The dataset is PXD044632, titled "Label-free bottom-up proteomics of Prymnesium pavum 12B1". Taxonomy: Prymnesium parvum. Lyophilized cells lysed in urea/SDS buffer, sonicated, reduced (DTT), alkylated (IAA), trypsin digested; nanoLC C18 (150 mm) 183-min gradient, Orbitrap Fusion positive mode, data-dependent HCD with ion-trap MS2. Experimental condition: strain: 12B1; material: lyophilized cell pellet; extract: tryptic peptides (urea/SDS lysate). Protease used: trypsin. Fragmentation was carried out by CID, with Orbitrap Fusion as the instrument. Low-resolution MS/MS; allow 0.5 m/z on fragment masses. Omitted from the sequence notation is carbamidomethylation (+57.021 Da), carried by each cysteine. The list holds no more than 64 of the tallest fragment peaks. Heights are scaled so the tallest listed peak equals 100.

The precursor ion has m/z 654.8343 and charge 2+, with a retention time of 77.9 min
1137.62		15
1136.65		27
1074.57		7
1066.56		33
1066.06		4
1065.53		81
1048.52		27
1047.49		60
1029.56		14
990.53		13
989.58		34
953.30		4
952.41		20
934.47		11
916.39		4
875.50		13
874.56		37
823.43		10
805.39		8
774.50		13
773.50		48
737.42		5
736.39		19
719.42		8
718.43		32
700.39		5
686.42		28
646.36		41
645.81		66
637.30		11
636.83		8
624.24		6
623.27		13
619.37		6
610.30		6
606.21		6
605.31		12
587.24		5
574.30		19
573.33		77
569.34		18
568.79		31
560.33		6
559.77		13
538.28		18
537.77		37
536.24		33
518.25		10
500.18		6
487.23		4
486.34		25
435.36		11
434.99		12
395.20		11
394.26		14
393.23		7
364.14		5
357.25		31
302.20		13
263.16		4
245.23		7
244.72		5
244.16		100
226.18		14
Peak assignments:
- 244.16: y2
- 357.25: y3
- 486.34: y4
- 573.33: y5
- 686.42: y6
- 773.50: y7
- 874.56: y8
- 989.58: y9
- 1136.65: y10
- 568.79: y10++
- 619.37: y11++
- 536.24: b5
- 623.27: b6
- 736.39: b7
- 823.43: b8
- 952.41: b9
- 1065.53: b10
- 226.18: y2-H2O
- 559.77: y10-H2O++
- 610.30: y11-H2O++
- 302.20: b3-H2O
- 518.25: b5-H2O
- 605.31: b6-H2O
- 718.43: b7-H2O
- 805.39: b8-H2O
- 934.47: b9-H2O
- 1047.49: b10-H2O
- 645.81: precursor-H2O++
- 487.23: y4 iso1
- 574.30: y5 iso1
- 606.21: b6-H2O iso1
- 624.24: b6 iso1
- 719.42: b7-H2O iso1
- 737.42: b7 iso1
- 774.50: y7 iso1
- 875.50: y8 iso1
- 953.30: b9 iso1
- 990.53: y9 iso1
- 1048.52: b10-H2O iso1
- 1137.62: y10 iso1
Shortlist:
- ATFDTSISEIPK, probability 99%
PTMs: none
Chemical formula: C58H93N13O21
Calculated monoisotopic mass: 1307.6609 Da
Precursor error: -5.2 ppm
Matched intensity: 77%
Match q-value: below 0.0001
From protein: TauD/TfdA-like domain-containing protein (AB1Y20_009314, A0AB34K0D8)
Position in protein: 52-63
Species: Prymnesium parvum
Order not fixed by the main ion series: P11-K12